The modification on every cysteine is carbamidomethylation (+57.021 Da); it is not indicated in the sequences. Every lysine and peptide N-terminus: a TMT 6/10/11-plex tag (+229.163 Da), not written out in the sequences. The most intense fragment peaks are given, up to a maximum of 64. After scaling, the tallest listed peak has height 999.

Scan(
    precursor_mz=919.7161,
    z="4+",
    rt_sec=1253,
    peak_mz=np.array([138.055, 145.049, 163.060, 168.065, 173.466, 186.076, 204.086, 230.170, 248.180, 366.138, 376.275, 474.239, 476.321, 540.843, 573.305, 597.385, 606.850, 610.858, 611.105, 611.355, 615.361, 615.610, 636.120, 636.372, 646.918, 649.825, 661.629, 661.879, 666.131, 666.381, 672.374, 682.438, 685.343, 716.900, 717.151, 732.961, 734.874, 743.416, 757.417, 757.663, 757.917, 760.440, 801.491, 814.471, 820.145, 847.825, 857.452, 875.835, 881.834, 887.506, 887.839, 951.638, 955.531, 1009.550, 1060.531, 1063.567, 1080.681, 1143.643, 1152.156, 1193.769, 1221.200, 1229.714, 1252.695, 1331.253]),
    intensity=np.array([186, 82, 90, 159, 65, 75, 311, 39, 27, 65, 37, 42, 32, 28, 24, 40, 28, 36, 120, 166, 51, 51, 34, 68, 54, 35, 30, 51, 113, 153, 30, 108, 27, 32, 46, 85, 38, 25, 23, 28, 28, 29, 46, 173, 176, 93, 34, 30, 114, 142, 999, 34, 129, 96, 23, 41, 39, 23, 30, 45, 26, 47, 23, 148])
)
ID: EDVVAN(HexNAc2Hex5)HTAVIEAFKK as its M+1 isotope [90%]
Modified residues: an N-glycan of composition HexNAc2Hex5 on N6; Chemical formula: C149[13C]12H263N26[15N]3O66; Theoretical neutral mass: 3673.8429 Da; Backbone bonds with an ion: 12 of 15; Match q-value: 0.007; Protein: FAD-binding PCMH-type domain-containing protein (CTHT_0069200, G0SH96); Location: 448-463; Taxon: Chaetomium thermophilum; Measured neutral mass: 3674.835 Da (M+1 peak)
Annotation:
y1	376.275
y4	951.638
y4++	476.321
y5	1080.681
y5++	540.843
y6	1193.769
y6++	597.385
y7++	646.918
y8++	682.438
y9++	732.961
y10++	801.491
b2	474.239
b3	573.305
b4	672.374
b5	743.416
b6	857.452
HexNAc fragment	138.055
HexNAc-2H2O	168.065
HexNAc-H2O	186.076
HexNAc	204.086
HexHexNAc	366.138
Y0++++	615.361
Y1++++	666.131
Y2++++	716.900
Y3++++	757.417
Y0+++	820.145
Y1+++	887.839
Y2+++	955.531
Y3+++	1009.550
Y4+++	1063.567
Y0++	1229.714
Y1++	1331.253
tag ion	230.170
Y0++++ isotope	615.610
Y1++++ isotope	666.381
Y2++++ isotope	717.151
Y3++++ isotope	757.663
Y3++++ 2nd isotope	757.917

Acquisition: Taxon: Thermochaetoides thermophila. The sample: strain: CGMCC 3.17990; material: mycelium; medium: CCM medium; time: 3 days growth; temperature: 30, 50 and 55 °C mixed in one TMT set; fraction: 8. The digest was prepared with trypsin. Peptides were fragmented with HCD and the spectra were recorded on Q Exactive Plus.